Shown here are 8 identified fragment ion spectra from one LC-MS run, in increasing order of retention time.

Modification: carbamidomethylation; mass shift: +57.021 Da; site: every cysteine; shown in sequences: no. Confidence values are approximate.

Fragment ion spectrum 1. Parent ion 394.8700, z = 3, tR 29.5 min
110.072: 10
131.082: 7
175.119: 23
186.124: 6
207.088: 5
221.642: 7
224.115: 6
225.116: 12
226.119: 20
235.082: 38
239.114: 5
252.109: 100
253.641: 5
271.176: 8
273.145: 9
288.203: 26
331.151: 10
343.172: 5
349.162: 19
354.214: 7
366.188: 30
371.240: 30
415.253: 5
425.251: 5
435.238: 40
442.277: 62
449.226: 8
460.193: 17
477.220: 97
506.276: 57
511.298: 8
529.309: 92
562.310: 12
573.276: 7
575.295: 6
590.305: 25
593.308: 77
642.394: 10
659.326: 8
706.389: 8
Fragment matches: 110.072 (imm H) | 175.119 (y1) | 221.642 (y4-CH4SO(2+)) | 224.115 (a2) | 226.119 (internal PQ) | 235.082 (b2-NH3) | 239.114 (b4(2+)) | 252.109 (b2) | 253.641 (y4(2+)) | 271.176 (y2-NH3) | 288.203 (y2) | 331.151 (b3-H2O) | 349.162 (b3) | 371.240 (y3-CH4SO) | 435.238 (y3) | 442.277 (y4-CH4SO) | 449.226 (a4) | 460.193 (b4-NH3) | 477.220 (b4) | 506.276 (y4) | 529.309 (y5-CH4SO) | 562.310 (a5) | 573.276 (b5-NH3) | 575.295 (y5-H2O) | 590.305 (b5) | 593.308 (y5) | 642.394 (y6-CH4SO) | 659.326 (b6-H2O) | 706.389 (y6)
Proposed sequence: NHPQLSAM[Oxidation]IR, 90%
Calculated monoisotopic mass: 1181.5975 Da; Cleavages seen: 8 of 9; Protein: Testis-specific Y-encoded-like protein 1 (TSPYL1, Q9H0U9)

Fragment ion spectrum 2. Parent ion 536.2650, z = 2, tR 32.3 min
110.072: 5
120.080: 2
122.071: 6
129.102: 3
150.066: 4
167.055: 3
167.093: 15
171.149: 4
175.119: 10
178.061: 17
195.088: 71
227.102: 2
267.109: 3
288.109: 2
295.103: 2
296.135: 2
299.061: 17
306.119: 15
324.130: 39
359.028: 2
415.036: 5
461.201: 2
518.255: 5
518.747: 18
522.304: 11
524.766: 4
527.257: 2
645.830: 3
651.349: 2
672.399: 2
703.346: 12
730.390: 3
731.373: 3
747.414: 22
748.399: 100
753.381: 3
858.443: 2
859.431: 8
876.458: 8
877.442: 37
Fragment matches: 110.072 (imm H) | 120.080 (imm F) | 167.093 (a2) | 175.119 (y1) | 195.088 (b2) | 227.102 (internal EP) | 267.109 (internal HE) | 296.135 (a3) | 306.119 (b3-H2O) | 324.130 (b3) | 461.201 (internal PQ[Deamidated]SF) | 522.304 (y4) | 527.257 (prec-H2O(2+)) | 651.349 (y5) | 730.390 (y6-H2O) | 731.373 (y6-NH3) | 748.399 (y6) | 859.431 (y7-H2O) | 877.442 (y7)
Proposed sequence: GHEPQ[Deamidated]SFIR, 99%
Calculated monoisotopic mass: 1070.5145 Da; Cleavages seen: 5 of 8; Protein: Testis-specific Y-encoded-like protein 1 (TSPYL1, Q9H0U9)

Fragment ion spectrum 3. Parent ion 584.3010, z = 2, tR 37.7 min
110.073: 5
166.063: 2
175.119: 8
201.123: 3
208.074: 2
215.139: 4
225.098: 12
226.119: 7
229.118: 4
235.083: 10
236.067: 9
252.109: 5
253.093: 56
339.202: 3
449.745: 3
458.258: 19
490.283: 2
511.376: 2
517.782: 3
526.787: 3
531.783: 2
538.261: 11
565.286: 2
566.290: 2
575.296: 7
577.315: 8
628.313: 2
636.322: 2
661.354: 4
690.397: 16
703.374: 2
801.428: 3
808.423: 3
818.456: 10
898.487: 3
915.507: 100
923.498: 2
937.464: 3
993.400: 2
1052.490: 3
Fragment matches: 110.073 (imm H) | 175.119 (y1) | 201.123 (internal LS) | 225.098 (a2) | 226.119 (internal PQ) | 235.083 (b2-H2O) | 236.067 (b2-NH3) | 253.093 (b2) | 339.202 (internal PQL) | 449.745 (y8-NH3(2+)) | 458.258 (y8(2+)) | 490.283 (y4) | 517.782 (y9-H2O(2+)) | 526.787 (y9(2+)) | 575.296 (prec-H2O(2+)) | 577.315 (y5) | 628.313 (internal PQLSAM) | 690.397 (y6) | 801.428 (y7-NH3) | 818.456 (y7) | 898.487 (y8-NH3) | 915.507 (y8)
Proposed sequence: N[Deamidated]HPQLSAMIR, 99%
Calculated monoisotopic mass: 1166.5866 Da; Cleavages seen: 7 of 9; Protein: Testis-specific Y-encoded-like protein 1 (TSPYL1, Q9H0U9)

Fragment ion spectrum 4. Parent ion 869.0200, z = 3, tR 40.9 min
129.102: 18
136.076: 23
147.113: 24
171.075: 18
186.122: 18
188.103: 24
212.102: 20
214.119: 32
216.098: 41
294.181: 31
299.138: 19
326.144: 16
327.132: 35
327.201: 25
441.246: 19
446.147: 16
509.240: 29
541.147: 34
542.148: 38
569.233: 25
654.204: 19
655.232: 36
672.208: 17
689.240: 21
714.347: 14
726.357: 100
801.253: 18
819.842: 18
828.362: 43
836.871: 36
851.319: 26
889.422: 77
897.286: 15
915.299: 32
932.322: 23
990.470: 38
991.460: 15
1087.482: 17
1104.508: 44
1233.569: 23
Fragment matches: 129.102 (y1-H2O) | 136.076 (imm Y) | 147.113 (y1) | 188.103 (a2) | 212.102 (internal NP) | 216.098 (b2) | 294.181 (y2) | 326.144 (internal NPN) | 441.246 (y3) | 446.147 (b4) | 569.233 (internal PNNNE) | 672.208 (b6-NH3) | 689.240 (b6) | 726.357 (y6) | 801.253 (b7-NH3) | 828.362 (y14-NH3(2+)) | 836.871 (y14(2+)) | 889.422 (y7) | 915.299 (b8-NH3) | 932.322 (b8) | 990.470 (y8) | 1087.482 (y9-NH3) | 1104.508 (y9) | 1233.569 (y10)
Proposed sequence: NTDDNEENPNNNENTYGNNFFK selected as M+1, 85%; or anything else, 15%
Calculated monoisotopic mass: 2603.0433 Da; Cleavages seen: 12 of 21; Protein: Testis-specific Y-encoded-like protein 2 (TSPYL2, Q9H2G4)

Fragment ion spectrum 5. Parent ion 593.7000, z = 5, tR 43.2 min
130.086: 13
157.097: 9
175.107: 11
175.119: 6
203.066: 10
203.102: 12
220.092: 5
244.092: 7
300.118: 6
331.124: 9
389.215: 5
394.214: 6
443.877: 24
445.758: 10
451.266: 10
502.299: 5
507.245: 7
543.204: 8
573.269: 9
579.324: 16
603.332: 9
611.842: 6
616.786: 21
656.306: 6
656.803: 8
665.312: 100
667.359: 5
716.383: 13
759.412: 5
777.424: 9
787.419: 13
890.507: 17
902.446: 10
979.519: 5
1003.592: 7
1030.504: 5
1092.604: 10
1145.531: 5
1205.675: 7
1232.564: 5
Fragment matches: 175.107 (a2) | 175.119 (y1) | 203.066 (internal SD) | 203.102 (b2) | 244.092 (internal DQ) | 300.118 (internal PSD) | 331.124 (internal SDQ) | 394.214 (y6(2+)) | 443.877 (y11(3+)) | 451.266 (y3) | 507.245 (y8-NH3(2+)) | 543.204 (internal PSDQD) | 573.269 (y9(2+)) | 579.324 (y4) | 616.786 (y10(2+)) | 656.306 (y11-H2O(2+)) | 656.803 (y11-NH3(2+)) | 665.312 (y11(2+)) | 716.383 (y5) | 787.419 (y6) | 902.446 (y7) | 979.519 (b9) | 1030.504 (y8) | 1092.604 (b10) | 1145.531 (y9) | 1232.564 (y10)
Proposed sequence: TTPLQTHSIIISDQ[Deamidated]VPSDQDAHQYLR, 85%; or TTPLQTHSIIISDQVPSDQDAHQYLR selected as M+1, 15%
Calculated monoisotopic mass: 2963.4625 Da; Cleavages seen: 13 of 25; Protein: Testis-specific Y-encoded-like protein 1 (TSPYL1, Q9H0U9)

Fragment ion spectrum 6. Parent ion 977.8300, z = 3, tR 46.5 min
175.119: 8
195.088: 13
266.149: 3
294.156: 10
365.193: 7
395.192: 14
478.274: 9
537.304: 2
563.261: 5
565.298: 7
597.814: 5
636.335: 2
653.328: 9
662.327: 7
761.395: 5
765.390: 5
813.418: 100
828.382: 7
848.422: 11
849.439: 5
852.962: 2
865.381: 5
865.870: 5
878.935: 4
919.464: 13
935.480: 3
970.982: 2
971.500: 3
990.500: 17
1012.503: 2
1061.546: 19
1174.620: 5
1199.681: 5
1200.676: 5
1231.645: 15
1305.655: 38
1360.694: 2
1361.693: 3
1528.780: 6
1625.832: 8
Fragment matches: 175.119 (y1) | 195.088 (b2) | 266.149 (internal PPA) | 294.156 (b3) | 365.193 (b4) | 395.192 (internal PPAE) | 478.274 (b5) | 563.261 (y5) | 565.298 (internal PPAEGL) | 653.328 (b13(2+)) | 662.327 (y6) | 761.395 (y7) | 813.418 (y17(2+)) | 848.422 (y8) | 878.935 (b18(2+)) | 919.464 (y9) | 935.480 (b19(2+)) | 970.982 (b20(2+)) | 971.500 (prec-H2O(3+)) | 990.500 (y10) | 1061.546 (y11) | 1174.620 (y12) | 1231.645 (y13) | 1305.655 (b13) | 1360.694 (y14) | 1361.693 (y14 iso1) | 1528.780 (y16) | 1625.832 (y17)
Proposed sequence: GHVAIKAGQEEGQPPAEGLAAASVVMAADR selected as M+1, 90%
Calculated monoisotopic mass: 2929.4716 Da; Cleavages seen: 17 of 29; Protein: Testis-specific Y-encoded-like protein 1 (TSPYL1, Q9H0U9)

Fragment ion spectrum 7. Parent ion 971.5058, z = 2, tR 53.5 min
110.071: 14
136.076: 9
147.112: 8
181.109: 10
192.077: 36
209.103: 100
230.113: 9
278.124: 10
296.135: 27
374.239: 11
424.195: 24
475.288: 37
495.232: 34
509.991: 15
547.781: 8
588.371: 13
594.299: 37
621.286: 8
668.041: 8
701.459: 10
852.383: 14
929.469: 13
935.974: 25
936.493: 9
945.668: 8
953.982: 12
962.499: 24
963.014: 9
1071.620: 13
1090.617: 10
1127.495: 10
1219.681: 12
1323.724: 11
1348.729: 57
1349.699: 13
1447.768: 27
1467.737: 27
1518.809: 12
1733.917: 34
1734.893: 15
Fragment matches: 110.071 (imm H) | 147.112 (y1) | 181.109 (a2) | 209.103 (b2) | 230.113 (internal TQ) | 278.124 (b3-H2O) | 296.135 (b3) | 374.239 (y3) | 424.195 (b4) | 475.288 (y4) | 495.232 (b5) | 588.371 (y5) | 594.299 (b6) | 621.286 (b11(2+)) | 701.459 (y6) | 852.383 (b8) | 935.974 (y16(2+)) | 962.499 (prec-H2O(2+)) | 1090.617 (y9) | 1127.495 (b10) | 1219.681 (y10) | 1348.729 (y11) | 1447.768 (y12) | 1467.737 (b13) | 1518.809 (y13) | 1733.917 (y15)
Proposed sequence: AHSQAVEEFQNLLTQVK, 99%
Calculated monoisotopic mass: 1940.9956 Da; Cleavages seen: 14 of 16; Protein: Inositol 1,4,5-trisphosphate receptor-interacting protein-like 1 (ITPRIPL1, Q6GPH6)

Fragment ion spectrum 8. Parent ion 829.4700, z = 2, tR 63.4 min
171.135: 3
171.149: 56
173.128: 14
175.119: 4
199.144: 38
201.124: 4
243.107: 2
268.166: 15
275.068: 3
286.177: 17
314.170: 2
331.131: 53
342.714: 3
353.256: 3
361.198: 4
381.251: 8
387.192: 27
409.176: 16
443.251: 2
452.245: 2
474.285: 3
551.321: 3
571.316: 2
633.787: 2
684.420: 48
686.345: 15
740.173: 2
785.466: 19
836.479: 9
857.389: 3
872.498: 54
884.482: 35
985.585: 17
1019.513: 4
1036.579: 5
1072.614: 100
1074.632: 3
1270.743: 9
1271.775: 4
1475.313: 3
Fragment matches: 171.149 (internal VV-CO) | 173.128 (internal SL-CO) | 175.119 (y1) | 199.144 (internal VV) | 201.124 (internal SL) | 268.166 (internal VVS-H2O) | 286.177 (internal VVS) | 361.198 (y2) | 474.285 (y3) | 684.420 (y5) | 785.466 (y6) | 872.498 (y7) | 985.585 (y8) | 1072.614 (y9) | 1270.743 (y11)
Proposed sequence: SSGRVVSLSTPIIWR, 99%
Calculated monoisotopic mass: 1656.9311 Da; Cleavages seen: 9 of 14; Protein: Testis-specific Y-encoded-like protein 1 (TSPYL1, Q9H0U9)

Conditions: Organism(s): Homo sapiens. The protease used was trypsin. Fragmentation type: HCD.